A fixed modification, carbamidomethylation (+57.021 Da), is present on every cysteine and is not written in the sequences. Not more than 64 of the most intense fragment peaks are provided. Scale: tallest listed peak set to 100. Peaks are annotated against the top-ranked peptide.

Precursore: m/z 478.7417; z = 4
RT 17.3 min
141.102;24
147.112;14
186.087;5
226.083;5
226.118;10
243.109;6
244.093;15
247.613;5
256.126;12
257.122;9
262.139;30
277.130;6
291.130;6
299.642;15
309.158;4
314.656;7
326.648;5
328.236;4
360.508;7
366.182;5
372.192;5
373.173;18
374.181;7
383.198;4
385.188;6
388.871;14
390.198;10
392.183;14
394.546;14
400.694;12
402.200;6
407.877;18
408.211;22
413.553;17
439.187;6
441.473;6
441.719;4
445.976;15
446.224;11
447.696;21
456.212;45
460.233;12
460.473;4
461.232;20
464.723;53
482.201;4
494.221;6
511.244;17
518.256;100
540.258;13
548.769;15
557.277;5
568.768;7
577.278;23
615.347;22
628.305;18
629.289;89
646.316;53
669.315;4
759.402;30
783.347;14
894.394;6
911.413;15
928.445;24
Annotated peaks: 147.11 y_1 +K | 262.14 y_2 +D | 390.20 y_3 +Q | 461.23 y_4 +A | 518.26 y_5 +G | 646.32 y_6 +Q | 759.40 y_7 +I | 557.28 y_14^3+ | 374.18 b_3 +KNM | 511.24 b_4 +H | 256.13 b_4^2+ | 299.64 b_5^2+ +S | 669.32 b_6 +A | 783.35 b_7 +N | 392.18 b_7^2+ | 911.41 b_8 +Q | 456.21 b_8^2+ | 577.28 b_9^2+ +K(gg) | 385.19 b_9^3+ | 372.19 y_3-H2O | 373.17 y_3-NH3 | 628.31 y_6-H2O | 629.29 y_6-NH3 | 314.66 y_6-H2O^2+ | 226.12 b_2-NH3 | 494.22 b_4-NH3 | 247.61 b_4-NH3^2+ | 291.13 b_5-NH3^2+ | 326.65 b_6-NH3^2+ | 894.39 b_8-NH3 | 447.70 b_8-NH3^2+ | 568.77 b_9-NH3^2+ | 186.09 int(AN) | 243.11 int(NQ) | 244.09 int(QD) | 257.12 int(QGA)
Suggested sequence: KNMHSANQK(gg)IQGAQDK
P(correct): 99%
Theoretical neutral mass: 1910.9381 Da | Precursor mass error: -0.2 ppm | Explained intensity: 66% | Bond coverage: 14 of 15 | Taxon: Mus musculus | Neutral mass: 1910.938 Da

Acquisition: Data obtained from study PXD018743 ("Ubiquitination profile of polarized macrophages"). The sample originates from Mus musculus. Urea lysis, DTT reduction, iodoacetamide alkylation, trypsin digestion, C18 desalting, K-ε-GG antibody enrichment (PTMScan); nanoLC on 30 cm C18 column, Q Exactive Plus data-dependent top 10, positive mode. Experimental condition: material: macrophages; treatment: lipopolysaccharide; extract: K-ε-GG ubiquitin remnant peptide enrichment. Digestion enzyme: trypsin. The fragmentation method was HCD.